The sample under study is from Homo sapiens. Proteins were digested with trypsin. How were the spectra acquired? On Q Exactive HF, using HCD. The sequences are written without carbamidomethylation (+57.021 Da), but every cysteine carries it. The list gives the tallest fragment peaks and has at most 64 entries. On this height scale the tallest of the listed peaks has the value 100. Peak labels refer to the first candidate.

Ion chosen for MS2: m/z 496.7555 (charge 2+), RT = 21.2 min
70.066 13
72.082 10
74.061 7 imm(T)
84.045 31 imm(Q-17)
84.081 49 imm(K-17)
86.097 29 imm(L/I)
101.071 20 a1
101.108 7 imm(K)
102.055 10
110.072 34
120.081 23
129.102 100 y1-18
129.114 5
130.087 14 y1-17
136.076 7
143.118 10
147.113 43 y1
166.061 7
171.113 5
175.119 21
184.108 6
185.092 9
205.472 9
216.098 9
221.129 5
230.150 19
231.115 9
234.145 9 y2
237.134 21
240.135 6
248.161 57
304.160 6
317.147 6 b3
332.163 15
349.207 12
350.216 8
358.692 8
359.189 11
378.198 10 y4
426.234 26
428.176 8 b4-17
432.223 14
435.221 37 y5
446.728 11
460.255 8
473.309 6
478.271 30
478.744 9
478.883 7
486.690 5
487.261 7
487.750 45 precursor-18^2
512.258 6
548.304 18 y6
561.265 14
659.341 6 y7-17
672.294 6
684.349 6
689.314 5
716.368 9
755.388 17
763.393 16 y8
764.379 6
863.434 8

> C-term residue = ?
It is lysine (K).

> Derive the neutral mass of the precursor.
The neutral mass is 991.496 Da, from (m/z − 1.00728) × 2.

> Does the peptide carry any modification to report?
Modifications to report: none.

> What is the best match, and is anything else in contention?
- QTSQIGGSSK (99%)

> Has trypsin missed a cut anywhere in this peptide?
The peptide contains none.

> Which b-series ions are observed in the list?
b3.

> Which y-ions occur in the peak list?
y1, y2, y4, y5, y6 and y8.